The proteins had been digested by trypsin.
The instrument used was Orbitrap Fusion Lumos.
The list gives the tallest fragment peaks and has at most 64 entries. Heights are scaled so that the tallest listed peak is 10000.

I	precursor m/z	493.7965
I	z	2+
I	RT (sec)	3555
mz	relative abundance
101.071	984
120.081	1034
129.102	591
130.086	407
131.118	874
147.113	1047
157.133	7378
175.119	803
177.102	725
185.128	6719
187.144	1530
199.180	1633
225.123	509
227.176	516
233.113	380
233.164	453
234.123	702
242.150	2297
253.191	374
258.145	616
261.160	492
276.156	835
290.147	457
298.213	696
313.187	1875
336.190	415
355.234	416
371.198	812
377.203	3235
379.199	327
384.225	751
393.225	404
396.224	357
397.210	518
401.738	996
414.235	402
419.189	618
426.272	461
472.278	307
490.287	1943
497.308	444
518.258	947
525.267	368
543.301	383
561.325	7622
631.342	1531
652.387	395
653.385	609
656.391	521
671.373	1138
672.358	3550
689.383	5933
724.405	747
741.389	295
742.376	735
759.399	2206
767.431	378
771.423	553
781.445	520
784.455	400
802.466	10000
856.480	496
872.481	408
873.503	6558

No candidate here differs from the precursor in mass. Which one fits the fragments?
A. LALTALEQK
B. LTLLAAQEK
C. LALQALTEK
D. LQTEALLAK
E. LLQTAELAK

LALQALTEK, candidate C.

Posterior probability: 0.99
Fragment assignments: {"imm. Q": 101.071, "y1-H2O": 129.102, "y1-NH3": 130.086, "y1": 147.113, "a2": 157.133, "b2": 185.128, "internal-LQ": 242.150, "y2-H2O": 258.145, "y2": 276.156, "b3": 298.213, "internal-ALQ": 313.187, "y6-H2O^2": 336.190, "y3": 377.203, "internal-ALQA": 384.225, "y7-NH3^2": 393.225, "y7^2": 401.738, "internal-QALT": 414.235, "b4": 426.272, "y4-H2O": 472.278, "y4": 490.287, "b5": 497.308, "y5": 561.325, "y6-H2O": 671.373, "y6-NH3": 672.358, "y6": 689.383, "y7-H2O": 784.455, "y7": 802.466, "y8-NH3": 856.480, "y8": 873.503}